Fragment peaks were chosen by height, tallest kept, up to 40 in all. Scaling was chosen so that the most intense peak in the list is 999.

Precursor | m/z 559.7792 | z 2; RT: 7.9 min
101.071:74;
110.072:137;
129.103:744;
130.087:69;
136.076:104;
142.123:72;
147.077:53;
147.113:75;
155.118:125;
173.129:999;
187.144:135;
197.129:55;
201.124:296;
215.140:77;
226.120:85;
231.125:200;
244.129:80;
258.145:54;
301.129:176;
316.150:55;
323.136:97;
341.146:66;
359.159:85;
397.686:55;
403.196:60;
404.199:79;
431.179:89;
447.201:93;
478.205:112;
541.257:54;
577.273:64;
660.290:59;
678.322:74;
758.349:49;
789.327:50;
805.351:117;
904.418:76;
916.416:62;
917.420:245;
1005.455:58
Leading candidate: ITVDDKHYQ
Estimated probability: 80%
Alternatives: none in contention
Measured neutral mass: 1117.544 Da
Interpreted peaks:
- 101.07: Imm-Q
- 110.07: Imm-H
- 136.08: Imm-Y
- 147.08: y1
- 187.14: a2
- 197.13: b2-H2O
- 215.14: b2
- 447.20: y3
- 805.35: y6
- 904.42: y7
- 1005.46: y8

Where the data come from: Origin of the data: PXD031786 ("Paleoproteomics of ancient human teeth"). Species of origin: Homo sapiens. Sample details: material: ancient tooth. Peptides were produced with trypsin as the protease. The instrument was Orbitrap Exploris 480.